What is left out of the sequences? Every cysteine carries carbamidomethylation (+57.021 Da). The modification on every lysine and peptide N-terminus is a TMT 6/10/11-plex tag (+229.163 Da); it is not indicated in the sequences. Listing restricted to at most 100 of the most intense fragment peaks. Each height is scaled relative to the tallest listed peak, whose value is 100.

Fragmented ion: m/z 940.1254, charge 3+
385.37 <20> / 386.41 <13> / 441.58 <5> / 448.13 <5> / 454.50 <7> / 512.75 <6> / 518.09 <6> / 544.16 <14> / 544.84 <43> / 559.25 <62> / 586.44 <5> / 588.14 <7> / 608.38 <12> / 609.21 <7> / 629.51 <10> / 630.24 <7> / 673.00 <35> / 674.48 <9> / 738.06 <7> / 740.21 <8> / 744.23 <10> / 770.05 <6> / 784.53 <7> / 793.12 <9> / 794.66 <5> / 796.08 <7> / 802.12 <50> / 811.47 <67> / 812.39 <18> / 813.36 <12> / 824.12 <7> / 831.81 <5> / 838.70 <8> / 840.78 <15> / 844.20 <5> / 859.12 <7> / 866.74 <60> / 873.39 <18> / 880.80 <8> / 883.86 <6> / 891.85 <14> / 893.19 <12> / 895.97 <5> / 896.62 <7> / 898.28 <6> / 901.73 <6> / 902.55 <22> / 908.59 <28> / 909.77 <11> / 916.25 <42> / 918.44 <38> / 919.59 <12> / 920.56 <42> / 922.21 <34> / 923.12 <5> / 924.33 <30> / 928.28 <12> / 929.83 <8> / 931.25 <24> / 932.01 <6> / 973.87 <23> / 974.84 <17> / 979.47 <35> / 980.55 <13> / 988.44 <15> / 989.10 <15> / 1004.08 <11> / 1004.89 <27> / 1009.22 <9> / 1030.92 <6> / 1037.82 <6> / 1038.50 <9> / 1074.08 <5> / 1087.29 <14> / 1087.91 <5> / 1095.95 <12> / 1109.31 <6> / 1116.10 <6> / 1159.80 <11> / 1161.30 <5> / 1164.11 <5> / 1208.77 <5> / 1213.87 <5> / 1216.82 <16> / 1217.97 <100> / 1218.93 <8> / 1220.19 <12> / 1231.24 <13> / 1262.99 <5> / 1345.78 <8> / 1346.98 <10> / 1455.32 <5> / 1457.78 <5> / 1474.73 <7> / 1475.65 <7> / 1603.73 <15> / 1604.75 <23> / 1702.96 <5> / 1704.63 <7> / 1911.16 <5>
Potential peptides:
1) AATAPVAPAHVEEEEVDEDEDPLR	firm
Chemical formula: C117[13C]4H189N30[15N]O46
Theoretical neutral mass: 2817.3508 Da
Mass error: +1.3 ppm
Cleavages seen: 14 of 23
Observed mass: 2817.354 Da
Termini: one end was not made by the enzyme
Ions assigned:
385.37: y3
544.16: b4 or y9 2+
559.25: b10 2+
629.51: y5
673.00: b12 2+
744.23: y6
793.12: b14-H2O 2+
802.12: b14 2+
811.47: b7
812.39: b7 M+1
866.74: b15 2+
873.39: y7
908.59: b8
909.77: b8 M+1
916.25: b16 2+
920.56: y15 2+
973.87: b17 2+
979.47: b9
980.55: b9 M+1
988.44: y8
1004.89: y17 2+
1038.50: b18 2+
1095.95: b19 2+
1208.77: b21-H2O 2+
1217.97: b21 2+
1345.78: y11
1474.73: y12
1475.65: y12 M+1
1603.73: y13

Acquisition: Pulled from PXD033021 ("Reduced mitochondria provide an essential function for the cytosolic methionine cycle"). Sample from Paratrimastix pyriformis. Experimental condition: material: cells; tmt channels: differential centrifugation subcellular fractions (LOPIT). The peptides result from digestion with trypsin. Run on Orbitrap Fusion, fragmented with CID. Low-resolution MS/MS; allow 0.5 m/z on fragment masses.